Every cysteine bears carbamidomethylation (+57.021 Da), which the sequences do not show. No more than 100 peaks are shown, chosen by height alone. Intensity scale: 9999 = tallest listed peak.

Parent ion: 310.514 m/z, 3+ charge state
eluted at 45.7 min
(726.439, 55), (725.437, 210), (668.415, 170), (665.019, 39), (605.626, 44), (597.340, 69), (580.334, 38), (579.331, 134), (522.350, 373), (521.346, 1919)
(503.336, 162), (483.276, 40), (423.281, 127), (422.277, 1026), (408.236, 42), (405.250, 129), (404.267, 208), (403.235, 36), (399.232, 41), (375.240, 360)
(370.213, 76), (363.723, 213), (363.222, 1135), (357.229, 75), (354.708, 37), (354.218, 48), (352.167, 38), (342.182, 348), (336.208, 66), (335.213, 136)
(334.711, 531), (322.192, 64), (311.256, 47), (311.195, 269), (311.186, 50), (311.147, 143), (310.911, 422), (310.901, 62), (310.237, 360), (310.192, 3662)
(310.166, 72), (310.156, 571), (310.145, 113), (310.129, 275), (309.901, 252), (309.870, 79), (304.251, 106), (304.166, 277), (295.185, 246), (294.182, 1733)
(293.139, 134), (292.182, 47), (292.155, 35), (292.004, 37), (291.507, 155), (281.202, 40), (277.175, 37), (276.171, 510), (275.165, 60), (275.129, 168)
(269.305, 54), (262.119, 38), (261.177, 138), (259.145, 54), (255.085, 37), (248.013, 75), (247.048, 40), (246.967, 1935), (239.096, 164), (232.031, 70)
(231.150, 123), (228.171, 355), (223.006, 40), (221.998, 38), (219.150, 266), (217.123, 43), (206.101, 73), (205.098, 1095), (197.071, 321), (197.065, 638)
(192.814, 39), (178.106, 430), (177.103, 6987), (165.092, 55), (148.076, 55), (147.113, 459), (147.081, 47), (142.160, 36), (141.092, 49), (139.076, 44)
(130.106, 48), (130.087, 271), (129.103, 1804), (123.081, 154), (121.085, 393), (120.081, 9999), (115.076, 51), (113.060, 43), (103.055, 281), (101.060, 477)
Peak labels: y1 = 147.113, y2 = 294.182, y3 = 422.277, y4 = 521.346, y4 2+ = 261.177, y5 = 668.415, y5 2+ = 334.711, y6 = 725.437, y6 2+ = 363.222, y7 3+ = 291.507, b2 = 205.098, b3 = 262.119, y1-H2O = 129.103, y1-NH3 = 130.087, y2-H2O = 276.171, y3-H2O = 404.267, y3-NH3 = 405.250, y4-H2O = 503.336, y6-NH3 2+ = 354.708, a2 = 177.103, internal-VK = 228.171, internal-GFV = 304.166, internal-FGF = 352.167, internal-FVK = 375.240, imm F = 120.081, imm F 13C = 121.085, y1-H2O 13C = 130.106, a2 13C = 178.106, b2 13C = 206.101, y2-H2O 13C = 277.175, y2 13C = 295.185, y5 2+ 13C = 335.213, y6 2+ 13C = 363.723, y3 13C = 423.281, y4 13C = 522.350, y6 13C = 726.439
Candidate: GFGFVKFK
Assignment confidence: high
Chemical formula: C48H68N10O9 | Calculated mass: 928.5171 Da | Cleavages seen: 7 of 7 | Protein: DAZ-associated protein 1 (DAZAP1, Q96EP5) | Organism: Homo sapiens | Residues the ladder does not order: none

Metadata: The specimen is from Homo sapiens. Sample details: strain: HEK293; material: cells; fraction: 14. Peptides were generated by digestion with trypsin. The peptide ions were fragmented by HCD.